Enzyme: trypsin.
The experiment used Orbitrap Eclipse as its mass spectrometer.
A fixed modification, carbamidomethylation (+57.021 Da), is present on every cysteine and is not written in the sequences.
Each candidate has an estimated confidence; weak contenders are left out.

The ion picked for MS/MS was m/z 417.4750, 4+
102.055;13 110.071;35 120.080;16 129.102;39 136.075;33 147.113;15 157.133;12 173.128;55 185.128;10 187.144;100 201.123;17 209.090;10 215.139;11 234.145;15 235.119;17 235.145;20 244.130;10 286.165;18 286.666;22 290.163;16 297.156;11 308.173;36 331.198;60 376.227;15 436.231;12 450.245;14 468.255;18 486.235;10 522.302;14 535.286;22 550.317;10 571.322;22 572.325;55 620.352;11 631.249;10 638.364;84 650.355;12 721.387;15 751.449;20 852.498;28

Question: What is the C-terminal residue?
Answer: Residue: lysine (K).

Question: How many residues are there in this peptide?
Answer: 16 residues long.

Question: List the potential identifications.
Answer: DKANGETVTIGIHPSK
Assignment confidence: 99%

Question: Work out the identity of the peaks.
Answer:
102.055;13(Imm-E) 110.071;35(Imm-H) 120.080;16(unassigned) 129.102;39(y1-H2O) 136.075;33(unassigned) 147.113;15(y1) 157.133;12(unassigned) 173.128;55(unassigned) 185.128;10(unassigned) 187.144;100(unassigned) 201.123;17(unassigned) 209.090;10(unassigned) 215.139;11(unassigned) 234.145;15(y2) 235.119;17(unassigned) 235.145;20(unassigned) 244.130;10(b2) 286.165;18(unassigned) 286.666;22(unassigned) 290.163;16(unassigned) 297.156;11(b3-H2O) 308.173;36(GIH internal) 331.198;60(y3) 376.227;15(y7^2+) 436.231;12(unassigned) 450.245;14(y4-H2O) 468.255;18(y4) 486.235;10(b5) 522.302;14(unassigned) 535.286;22(unassigned) 550.317;10(unassigned) 571.322;22(unassigned) 572.325;55(unassigned) 620.352;11(y6-H2O) 631.249;10(unassigned) 638.364;84(y6) 650.355;12(unassigned) 721.387;15(unassigned) 751.449;20(y7) 852.498;28(y8)

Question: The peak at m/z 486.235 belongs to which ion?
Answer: mz=486.235; ion=b5; description=the first 5 residues (DKANG), charge 1+

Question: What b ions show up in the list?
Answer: b2 and b5.